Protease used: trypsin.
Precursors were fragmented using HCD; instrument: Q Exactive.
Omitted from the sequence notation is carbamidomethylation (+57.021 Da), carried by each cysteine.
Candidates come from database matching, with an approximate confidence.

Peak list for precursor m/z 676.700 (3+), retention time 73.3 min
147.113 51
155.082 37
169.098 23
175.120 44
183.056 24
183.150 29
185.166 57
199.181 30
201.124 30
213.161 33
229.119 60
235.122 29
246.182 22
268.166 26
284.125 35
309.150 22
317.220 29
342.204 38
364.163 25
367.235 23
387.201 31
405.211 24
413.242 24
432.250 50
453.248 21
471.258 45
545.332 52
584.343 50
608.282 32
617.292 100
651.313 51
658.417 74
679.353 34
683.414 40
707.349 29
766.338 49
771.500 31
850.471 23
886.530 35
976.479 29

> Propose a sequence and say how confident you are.
GADKVIVAGGNCDILIDAVK
Reliability: 99%

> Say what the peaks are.
mz,ion
658.417,y6
545.332,y5
147.113,y1
432.250,y4
584.343,b6
471.258,b5
683.414,b7
342.204,internal-DIL
886.530,y8
771.500,y7
317.220,y3
413.242,internal-LIDA
246.182,y2
453.248,b5-H2O
Probable co-eluting peptide: LLKPAVVVDNPLDTYPDR (3+, m/z 675.71): y1 175.120, y3 387.201, y5 651.313, y6 766.338, y8 976.479